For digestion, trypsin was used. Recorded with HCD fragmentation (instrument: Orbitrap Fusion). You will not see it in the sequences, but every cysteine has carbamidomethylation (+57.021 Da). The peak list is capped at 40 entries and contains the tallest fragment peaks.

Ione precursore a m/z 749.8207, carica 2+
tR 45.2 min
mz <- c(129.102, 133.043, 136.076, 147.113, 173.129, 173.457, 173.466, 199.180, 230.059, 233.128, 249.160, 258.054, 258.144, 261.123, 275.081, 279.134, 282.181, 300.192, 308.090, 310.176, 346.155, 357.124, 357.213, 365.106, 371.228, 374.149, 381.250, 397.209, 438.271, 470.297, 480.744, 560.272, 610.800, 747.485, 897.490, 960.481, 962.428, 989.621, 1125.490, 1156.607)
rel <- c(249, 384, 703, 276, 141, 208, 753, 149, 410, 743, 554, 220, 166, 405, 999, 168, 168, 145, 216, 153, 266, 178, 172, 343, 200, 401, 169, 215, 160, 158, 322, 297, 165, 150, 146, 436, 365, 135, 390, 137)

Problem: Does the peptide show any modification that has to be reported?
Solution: None.

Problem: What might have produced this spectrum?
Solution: CNVYCEIYSYK - 99%

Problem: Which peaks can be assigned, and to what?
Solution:
147.113,y1
310.176,y2
397.209,y3
560.272,y4
962.428,y7
1125.490,y8
275.081,b2
374.149,b3
129.102,y1-H2O
258.054,b2-NH3
357.124,b3-NH3
133.043,a1
346.155,a3
136.076,imm. Y

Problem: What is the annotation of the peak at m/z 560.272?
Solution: Ion y4 is the peak at m/z 560.272: the last 4 residues (YSYK), charge 1+.

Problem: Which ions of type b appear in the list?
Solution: b2 and b3.

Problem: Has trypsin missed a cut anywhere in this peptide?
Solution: No missed sites.

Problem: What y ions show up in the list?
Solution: y1, y2, y3, y4, y7 and y8.